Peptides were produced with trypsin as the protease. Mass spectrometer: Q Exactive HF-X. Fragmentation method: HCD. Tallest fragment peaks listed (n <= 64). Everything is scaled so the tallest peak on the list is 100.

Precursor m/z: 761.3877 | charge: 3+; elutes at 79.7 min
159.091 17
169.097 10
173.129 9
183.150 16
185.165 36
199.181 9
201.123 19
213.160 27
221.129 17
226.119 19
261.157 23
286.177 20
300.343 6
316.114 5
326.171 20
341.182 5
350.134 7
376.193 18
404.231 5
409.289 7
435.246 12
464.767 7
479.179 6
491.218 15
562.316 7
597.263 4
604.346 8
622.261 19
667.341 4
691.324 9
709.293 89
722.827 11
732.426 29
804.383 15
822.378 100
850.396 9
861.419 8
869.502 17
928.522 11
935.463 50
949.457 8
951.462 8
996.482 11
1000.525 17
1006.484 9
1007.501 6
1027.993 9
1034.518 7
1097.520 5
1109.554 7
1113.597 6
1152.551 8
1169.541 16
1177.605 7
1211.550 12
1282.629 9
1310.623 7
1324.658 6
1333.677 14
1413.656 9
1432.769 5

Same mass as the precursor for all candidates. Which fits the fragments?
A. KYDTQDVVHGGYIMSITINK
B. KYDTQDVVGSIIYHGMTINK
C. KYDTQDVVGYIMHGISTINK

It is C, KYDTQDVVGYIMHGISTINK. Tally of matched b and y ions: 7 for A, 7 for B and 16 for C.

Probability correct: 99%
Fragment annotation: y2 = 261.157, y8^2 = 435.246, b4-NH3 = 491.218, y5 = 562.316, y12^2 = 667.341, y7 = 732.426, b14^2 = 804.383, b7 = 850.396, b8 = 949.457, y9 = 1000.525, b9 = 1006.484, y10 = 1113.597, b10 = 1169.541, b11 = 1282.629, y12 = 1333.677, b12 = 1413.656, y13 = 1432.769